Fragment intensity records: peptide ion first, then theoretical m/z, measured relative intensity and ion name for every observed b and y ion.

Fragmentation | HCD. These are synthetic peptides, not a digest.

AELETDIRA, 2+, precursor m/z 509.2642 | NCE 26
201.087 <100> = b2; 246.156 <7> = y2; 314.171 <22> = b3; 359.240 <36> = y3; 409.224 <28> = y7 2+
443.214 <8> = b4; 464.740 <2> = b8 2+; 473.746 <2> = y8 2+; 474.267 <17> = y4; 544.261 <1> = b5
575.315 <72> = y5; 704.357 <67> = y6; 817.441 <77> = y7; 928.473 <3> = b8; 946.484 <1> = y8

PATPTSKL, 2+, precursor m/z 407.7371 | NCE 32
132.102 <32> = y1; 169.097 <100> = b2; 260.197 <29> = y2; 270.145 <47> = b3; 273.168 <13> = y5 2+
347.229 <26> = y3; 448.277 <14> = y4; 545.329 <78> = y5; 646.377 <28> = y6; 717.414 <20> = y7

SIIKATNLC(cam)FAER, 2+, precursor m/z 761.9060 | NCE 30
175.119 <12> = y1; 201.123 <40> = b2; 304.162 <2> = y2; 314.207 <12> = b3; 375.199 <5> = y3
442.302 <1> = b4; 513.340 <15> = b5; 522.267 <4> = y4; 605.306 <54> = y10 2+; 614.387 <4> = b6
661.848 <46> = y11 2+; 682.298 <15> = y5; 718.390 <2> = y12 2+; 795.382 <12> = y6; 909.425 <21> = y7
1010.472 <58> = y8; 1081.510 <100> = y9; 1209.604 <44> = y10; 1322.688 <10> = y11

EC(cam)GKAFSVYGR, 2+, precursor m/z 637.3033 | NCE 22
175.119 <5> = y1; 232.140 <10> = y2; 290.081 <37> = b2; 347.102 <10> = b3; 395.204 <18> = y3
464.256 <9> = y8 2+; 475.197 <15> = b4; 492.767 <29> = y9 2+; 494.272 <12> = y4; 546.234 <21> = b5
572.782 <79> = y10 2+; 581.304 <39> = y5; 693.302 <15> = b6; 728.373 <65> = y6; 799.410 <100> = y7
927.505 <10> = y8; 984.526 <47> = y9; 1042.466 <5> = b9

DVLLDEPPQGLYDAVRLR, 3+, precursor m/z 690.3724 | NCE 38
175.119 <11> = y1; 215.103 <51> = b2; 288.203 <4> = y2; 307.708 <4> = y5 2+; 328.187 <18> = b3
441.271 <1> = b4; 444.304 <1> = y3; 531.806 <4> = y9 2+; 595.836 <4> = y10 2+; 614.410 <20> = y5
644.362 <34> = y11 2+; 692.888 <100> = y12 2+; 729.437 <2> = y6; 757.410 <18> = y13 2+; 814.923 <15> = y14 2+
871.465 <11> = y15 2+; 892.500 <3> = y7; 928.007 <4> = y16 2+; 1005.584 <1> = y8; 1062.605 <4> = y9
1190.664 <2> = y10; 1287.717 <4> = y11

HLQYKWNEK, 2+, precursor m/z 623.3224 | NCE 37
147.113 <65> = y1; 251.150 <100> = b2; 276.155 <15> = y2; 379.209 <17> = b3; 390.198 <25> = y3
428.727 <2> = b6 2+; 485.748 <3> = b7 2+; 542.272 <15> = b4; 554.793 <2> = y8 2+; 576.278 <38> = y4
670.367 <5> = b5; 704.373 <15> = y5; 867.436 <17> = y6; 970.489 <3> = b7; 995.495 <14> = y7
1108.579 <11> = y8

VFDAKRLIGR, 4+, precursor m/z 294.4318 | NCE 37
175.119 <42> = y1; 232.140 <39> = y2; 307.708 <18> = y5 2+; 345.224 <33> = y3; 371.756 <42> = y6 2+
407.275 <100> = y7 2+; 458.309 <77> = y4; 464.788 <70> = y8 2+

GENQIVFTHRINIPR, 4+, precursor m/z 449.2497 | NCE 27
175.119 <2> = y1; 187.071 <28> = b2; 272.172 <3> = y2; 301.114 <3> = b3; 302.519 <2> = y7 3+
336.202 <3> = y8 3+; 384.746 <4> = y6 2+; 385.224 <14> = y9 3+; 418.247 <25> = y10 3+; 429.173 <6> = b4
453.275 <18> = y7 2+; 455.942 <15> = y11 3+; 498.628 <4> = y12 3+; 499.299 <3> = y4; 503.799 <40> = y8 2+
536.642 <37> = y13 3+; 540.627 <2> = b14 3+; 542.257 <6> = b5; 577.333 <100> = y9 2+; 612.383 <2> = y5
626.867 <72> = y10 2+; 641.325 <2> = b6; 683.409 <50> = y11 2+; 747.439 <1> = y12 2+

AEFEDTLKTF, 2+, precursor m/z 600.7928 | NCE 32
166.086 <35> = y1; 201.087 <100> = b2; 267.134 <36> = y2; 348.155 <15> = b3; 395.229 <55> = y3
477.198 <4> = b4; 500.753 <6> = y8 2+; 508.313 <11> = y4; 592.225 <3> = b5; 609.361 <16> = y5
693.273 <8> = b6; 724.388 <48> = y6; 806.357 <3> = b7; 853.430 <35> = y7; 1000.499 <38> = y8
1035.499 <6> = b9; 1129.541 <2> = y9

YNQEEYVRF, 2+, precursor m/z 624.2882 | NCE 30
166.086 <14> = y1; 278.114 <61> = b2; 322.187 <61> = y2; 406.172 <18> = b3; 421.256 <31> = y3
485.735 <6> = y7 2+; 535.215 <6> = b4; 542.757 <5> = y8 2+; 584.319 <62> = y4; 713.362 <92> = y5
842.404 <100> = y6; 970.463 <91> = y7; 1084.506 <26> = y8

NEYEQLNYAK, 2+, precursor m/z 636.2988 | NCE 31
147.113 <15> = y1; 218.150 <23> = y2; 244.093 <85> = b2; 381.213 <28> = y3; 407.156 <29> = b3
495.256 <46> = y4; 514.756 <2> = y8 2+; 536.199 <5> = b4; 608.340 <42> = y5; 664.257 <2> = b5
736.399 <48> = y6; 777.341 <2> = b6; 865.441 <66> = y7; 1028.505 <100> = y8; 1157.547 <4> = y9